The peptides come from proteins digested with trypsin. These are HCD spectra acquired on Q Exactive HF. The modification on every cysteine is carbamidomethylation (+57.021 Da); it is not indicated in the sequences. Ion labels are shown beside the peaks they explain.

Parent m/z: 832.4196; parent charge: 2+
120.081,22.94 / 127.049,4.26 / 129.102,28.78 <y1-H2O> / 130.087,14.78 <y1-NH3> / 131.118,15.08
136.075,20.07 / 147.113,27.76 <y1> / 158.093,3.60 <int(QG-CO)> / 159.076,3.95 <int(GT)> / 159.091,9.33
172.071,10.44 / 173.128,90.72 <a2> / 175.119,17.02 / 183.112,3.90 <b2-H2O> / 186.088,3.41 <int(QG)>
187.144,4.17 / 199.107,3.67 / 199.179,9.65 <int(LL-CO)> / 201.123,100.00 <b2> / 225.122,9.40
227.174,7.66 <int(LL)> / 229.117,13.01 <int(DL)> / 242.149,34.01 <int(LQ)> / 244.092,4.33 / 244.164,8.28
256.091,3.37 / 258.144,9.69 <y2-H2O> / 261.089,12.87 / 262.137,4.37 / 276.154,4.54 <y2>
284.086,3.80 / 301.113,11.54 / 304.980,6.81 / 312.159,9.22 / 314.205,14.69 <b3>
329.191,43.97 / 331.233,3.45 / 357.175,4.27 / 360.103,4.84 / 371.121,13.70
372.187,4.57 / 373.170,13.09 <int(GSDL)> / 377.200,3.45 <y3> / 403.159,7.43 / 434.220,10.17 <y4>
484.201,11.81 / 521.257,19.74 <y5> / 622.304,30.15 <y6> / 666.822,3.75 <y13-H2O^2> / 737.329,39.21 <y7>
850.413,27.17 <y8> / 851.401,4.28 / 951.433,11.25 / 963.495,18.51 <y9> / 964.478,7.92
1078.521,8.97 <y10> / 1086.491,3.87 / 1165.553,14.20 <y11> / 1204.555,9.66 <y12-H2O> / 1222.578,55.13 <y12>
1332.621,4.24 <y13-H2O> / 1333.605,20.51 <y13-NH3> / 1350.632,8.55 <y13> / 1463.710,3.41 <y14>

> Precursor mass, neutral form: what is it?
It is 1662.825 Da, since (m/z − 1.00728) × 2 gives that value.

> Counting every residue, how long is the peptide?
Residues: 16.

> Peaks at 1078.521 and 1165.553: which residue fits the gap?
They sit 87.032 apart, and that matches serine (S) (residue mass 87.032).

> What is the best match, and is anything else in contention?
SLLQGSDLLDTSGTEK
Assignment confidence: very strong, 99%